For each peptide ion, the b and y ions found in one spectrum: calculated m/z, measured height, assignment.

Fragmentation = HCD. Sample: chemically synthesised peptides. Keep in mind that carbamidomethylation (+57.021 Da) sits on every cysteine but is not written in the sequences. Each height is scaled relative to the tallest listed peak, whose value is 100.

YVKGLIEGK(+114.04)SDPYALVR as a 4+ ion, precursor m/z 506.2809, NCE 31
175.119 13 y1
194.139 2 y3^2
229.658 2 y4^2
263.139 8 b2
274.187 19 y2
337.715 1 b6^2
359.716 18 y6^2
387.271 45 y3
402.237 2 b7^2
435.566 1 b11^3
448.255 4 b4
458.309 100 y4
551.816 1 b9^2
561.340 28 b5
581.814 4 y9^2
587.328 2 y15^3
610.325 4 y10^2
621.372 20 y5
652.846 9 b11^2
674.424 14 b6
674.846 2 y11^2
701.372 8 b12^2
718.425 32 y6
782.904 4 b13^2
803.466 5 b7
818.422 2 b14^2
833.452 5 y7
860.488 2 b8
920.484 14 y8

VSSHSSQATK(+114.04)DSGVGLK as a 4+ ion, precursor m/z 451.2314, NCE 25
147.113 6 y1
159.113 6 y3^2
187.108 5 b2
260.197 2 y2
317.218 12 y3
357.164 3 b7^2
376.520 1 b10^3
392.683 2 b8^2
411.199 1 b4
414.862 2 b11^3
416.287 3 y4
443.872 1 b12^3
459.256 9 y8^2
473.308 12 y5
509.780 17 y9^2
510.262 11 y14^3
539.273 15 y15^3
545.299 9 y10^2
560.340 18 y6
564.276 1 b10^2
568.283 100 y16^3
585.263 2 b6
609.328 1 y11^2
652.844 1 y12^2
665.305 1 b12^2
675.367 28 y7
693.816 2 b13^2
696.360 5 y13^2
713.321 4 b7
764.889 3 y14^2
771.861 2 b15^2
784.358 2 b8
917.505 6 y8
1018.553 2 y9

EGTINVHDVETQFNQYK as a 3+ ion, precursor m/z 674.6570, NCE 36
147.113 45 y1
187.071 24 b2
288.119 13 b3
310.176 90 y2
350.177 3 y5^2
376.190 5 b7^2
438.235 28 y3
515.246 2 b5
552.278 82 y4
636.299 3 y10^2
662.312 3 b12^2
699.346 100 y5
704.828 24 y11^2
751.373 4 b7
754.362 2 y12^2
811.384 17 y13^2
827.405 22 y6
866.400 4 b8
918.450 2 y15^2
928.452 37 y7
965.469 4 b9
1057.495 20 y8
1094.511 3 b10
1156.563 13 y9
1271.590 17 y10
1408.649 9 y11
1621.760 1 y13

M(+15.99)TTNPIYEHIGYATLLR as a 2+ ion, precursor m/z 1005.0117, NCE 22
175.119 38 y1
249.090 24 b2
288.203 14 y2
401.287 10 y3
464.181 52 b4
502.335 14 y4
561.234 14 b5
573.372 19 y5
674.318 33 b6
736.435 14 y6
773.425 86 y13^2
793.457 100 y7
830.446 29 y14^2
837.381 33 b7
880.970 43 y15^2
906.541 38 y8
966.424 38 b8
1043.600 76 y9
1103.483 33 b9
1172.642 67 y10
1216.567 67 b10
1273.588 19 b11
1335.706 67 y11
1436.651 14 b12
1545.842 100 y13
1659.885 10 y14
1834.904 19 b16

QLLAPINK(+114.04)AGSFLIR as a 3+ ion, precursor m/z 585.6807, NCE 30
175.119 9 y1
242.150 13 b2
288.203 4 y2
355.234 7 b3
401.287 6 y3
426.271 5 b4
503.296 11 y8^2
548.355 8 y4
560.317 15 y9^2
560.827 8 b10^2
616.859 3 y10^2
635.388 10 y5
636.408 4 b6
665.385 100 y11^2
692.409 68 y6
700.904 26 y12^2
750.451 4 b7
757.446 6 y13^2
763.446 42 y7
813.988 1 y14^2
1005.584 5 y8
1119.627 8 y9
1120.647 5 b10
1329.764 1 y11

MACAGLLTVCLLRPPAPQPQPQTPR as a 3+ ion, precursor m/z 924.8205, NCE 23
203.085 5 b2
363.116 23 b3
434.153 9 b4
491.174 5 b5
604.258 23 b6
657.352 50 y12^2
717.342 18 b7
730.383 18 b13^2
735.402 45 y13^2
791.944 18 y14^2
818.390 9 b8
823.442 5 y7
848.486 18 y15^2
928.502 73 y16^2
978.036 45 y17^2
1028.560 100 y18^2
1085.102 77 y19^2
1141.644 14 y20^2
1170.154 55 y21^2
1205.673 23 y22^2
1285.688 14 y23^2
1313.696 23 y12
1459.758 14 b13

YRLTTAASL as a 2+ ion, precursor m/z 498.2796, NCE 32
132.102 48 y1
219.134 70 y2
290.171 3 y3
320.172 4 b2
353.698 1 b6^2
389.216 1 b7^2
432.732 2 b8^2
534.303 5 b4
563.304 1 y6
635.351 18 b5
706.388 63 b6
777.425 100 b7
864.457 41 b8

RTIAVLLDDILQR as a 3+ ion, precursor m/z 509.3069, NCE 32
175.119 13 y1
271.176 2 b5^2
303.178 14 y2
327.719 3 b6^2
371.240 2 b3
384.261 1 b7^2
416.262 41 y3
442.277 26 b4
529.346 29 y4
541.346 100 b5
644.373 36 y5
654.430 89 b6
759.400 70 y6
767.514 5 b7
872.484 25 y7
882.541 2 b8
985.568 4 y8
997.568 14 b9
1110.652 2 b10

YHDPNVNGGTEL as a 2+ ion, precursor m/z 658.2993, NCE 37
132.102 28 y1
261.145 6 y2
301.130 81 b2
362.192 4 y3
416.156 100 b3
627.252 34 b5
726.321 39 b6
840.363 14 b7
897.385 6 b8
954.406 17 b9
1055.454 8 b10
1184.497 4 b11

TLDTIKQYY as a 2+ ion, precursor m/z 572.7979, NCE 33
182.081 81 y1
215.139 100 b2
330.166 53 b3
345.145 26 y2
408.219 3 y6^2
431.214 23 b4
473.203 15 y3
482.261 2 b8^2
544.298 10 b5
601.298 72 y4
672.393 4 b6
714.382 18 y5
800.451 37 b7
815.430 18 y6
930.457 59 y7
963.515 11 b8
1043.541 3 y8

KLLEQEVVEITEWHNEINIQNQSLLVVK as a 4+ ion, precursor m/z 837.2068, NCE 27
147.113 13 y1
246.181 18 y2
345.250 13 y3
355.270 2 b3
420.745 4 b7^2
450.779 4 y8^2
458.334 10 y4
470.279 4 b8^2
514.809 6 y9^2
534.800 12 b9^2
571.418 7 y5
591.342 4 b10^2
612.372 2 b5
641.866 5 b11^2
658.450 33 y6
660.002 4 b16^3
741.414 11 b6
773.406 10 b19^3
786.508 22 y7
816.092 2 b20^3
840.483 24 b7
854.106 4 b21^3
867.957 5 b14^2
896.792 6 b22^3
900.551 72 y8
924.978 6 b15^2
925.803 4 b23^3
939.551 17 b8
968.026 4 y16^2
989.499 54 b16^2
1028.610 46 y9
1032.547 7 y17^2
1046.042 47 b17^2
1068.594 27 b9
1083.071 6 y18^2
1103.063 100 b18^2
1141.694 6 y10
1159.605 33 b19^2
1181.678 11 b10
1204.134 4 y20^2
1223.634 8 b20^2
1255.737 6 y11
1280.656 4 b21^2
1282.725 2 b11
1411.768 4 b12
1597.847 2 b13

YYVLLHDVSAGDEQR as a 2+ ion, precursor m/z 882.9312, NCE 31
175.119 6 y1
303.178 19 y2
327.134 65 b2
426.202 61 b3
432.220 23 y3
539.286 18 b4
547.247 1 y4
557.250 36 y10^2
604.269 8 y5
613.792 12 y11^2
652.370 5 b5
670.334 16 y12^2
675.306 9 y6
719.868 16 y13^2
762.338 29 y7
789.429 7 b6
801.400 7 y14^2
861.406 41 y8
904.456 9 b7
976.433 59 y9
1003.525 6 b8
1090.557 2 b9
1113.492 100 y10
1226.576 40 y11
1333.642 4 b12
1339.660 19 y12
1438.729 5 y13
1462.685 2 b13